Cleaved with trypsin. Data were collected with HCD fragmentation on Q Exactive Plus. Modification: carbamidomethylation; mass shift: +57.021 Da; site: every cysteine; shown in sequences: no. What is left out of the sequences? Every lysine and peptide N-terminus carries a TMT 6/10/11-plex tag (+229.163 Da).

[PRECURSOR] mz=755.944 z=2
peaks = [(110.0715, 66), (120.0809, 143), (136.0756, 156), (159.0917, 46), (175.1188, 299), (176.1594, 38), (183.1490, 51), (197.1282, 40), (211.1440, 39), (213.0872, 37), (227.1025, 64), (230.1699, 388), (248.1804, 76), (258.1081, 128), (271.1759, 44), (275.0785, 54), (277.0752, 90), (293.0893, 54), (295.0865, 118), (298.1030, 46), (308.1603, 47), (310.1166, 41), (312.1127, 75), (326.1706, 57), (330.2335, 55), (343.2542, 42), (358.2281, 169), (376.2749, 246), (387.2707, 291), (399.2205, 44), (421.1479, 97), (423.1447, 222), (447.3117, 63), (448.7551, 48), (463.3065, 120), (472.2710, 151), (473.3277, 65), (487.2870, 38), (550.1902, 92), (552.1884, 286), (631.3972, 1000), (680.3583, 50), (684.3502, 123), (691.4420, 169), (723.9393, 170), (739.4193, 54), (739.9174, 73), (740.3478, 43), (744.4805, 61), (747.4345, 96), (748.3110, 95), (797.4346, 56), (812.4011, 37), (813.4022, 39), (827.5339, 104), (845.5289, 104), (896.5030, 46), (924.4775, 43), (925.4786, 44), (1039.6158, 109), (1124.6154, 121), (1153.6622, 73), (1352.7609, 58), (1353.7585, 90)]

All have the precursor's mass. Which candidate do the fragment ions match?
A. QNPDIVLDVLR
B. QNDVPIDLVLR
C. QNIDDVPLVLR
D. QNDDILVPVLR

QNPDIVLDVLR, candidate A. b and y ions that find a matching peak: 11 for A, 8 for B, 7 for C and 7 for D.

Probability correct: 0.99
Peak annotations: 175.1188 -> y1 +R | 387.2707 -> y3 +VL | 827.5339 -> y7 | 1039.6158 -> y9 +PD | 1153.6622 -> y10 +N | 358.2281 -> b1 +Q | 472.2710 -> b2 +N | 684.3502 -> b4 +PD | 797.4346 -> b5 +I | 896.5030 -> b6 +V | 1124.6154 -> b8 +LD | 271.1759 -> y2-17 | 330.2335 -> a1 | 747.4345 -> prec-17^2+ | 326.1706 -> PDI internal | 230.1699 -> cleaved tag